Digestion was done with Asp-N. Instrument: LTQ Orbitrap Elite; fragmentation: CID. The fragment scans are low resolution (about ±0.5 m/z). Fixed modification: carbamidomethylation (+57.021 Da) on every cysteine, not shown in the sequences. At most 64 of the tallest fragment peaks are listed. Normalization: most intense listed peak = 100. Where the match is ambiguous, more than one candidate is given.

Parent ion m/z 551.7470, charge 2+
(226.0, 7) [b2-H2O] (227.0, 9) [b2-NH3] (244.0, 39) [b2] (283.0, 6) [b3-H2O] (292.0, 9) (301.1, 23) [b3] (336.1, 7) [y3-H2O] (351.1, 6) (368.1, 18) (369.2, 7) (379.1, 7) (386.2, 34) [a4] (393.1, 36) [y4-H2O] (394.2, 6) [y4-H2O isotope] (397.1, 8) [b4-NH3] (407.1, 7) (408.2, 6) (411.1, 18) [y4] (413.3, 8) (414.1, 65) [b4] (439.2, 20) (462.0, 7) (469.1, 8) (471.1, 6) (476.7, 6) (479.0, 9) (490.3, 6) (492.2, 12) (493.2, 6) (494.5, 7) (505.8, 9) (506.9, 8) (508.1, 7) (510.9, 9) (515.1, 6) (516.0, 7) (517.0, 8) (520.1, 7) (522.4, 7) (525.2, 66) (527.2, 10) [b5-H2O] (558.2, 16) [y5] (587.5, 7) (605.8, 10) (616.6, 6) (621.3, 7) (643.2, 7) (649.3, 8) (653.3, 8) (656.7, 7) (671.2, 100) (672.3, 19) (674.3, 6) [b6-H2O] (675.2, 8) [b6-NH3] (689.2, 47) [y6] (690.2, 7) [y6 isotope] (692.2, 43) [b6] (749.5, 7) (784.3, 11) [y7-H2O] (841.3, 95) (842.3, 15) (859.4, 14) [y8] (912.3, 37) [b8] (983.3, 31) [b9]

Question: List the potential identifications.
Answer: DQGIMFGYAT
Reliability: 99%

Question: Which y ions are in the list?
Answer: y4, y5, y6 and y8.

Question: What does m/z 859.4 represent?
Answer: m/z 859.4 is labelled y8, which refers to the last 8 residues (GIMFGYAT), charge 1+.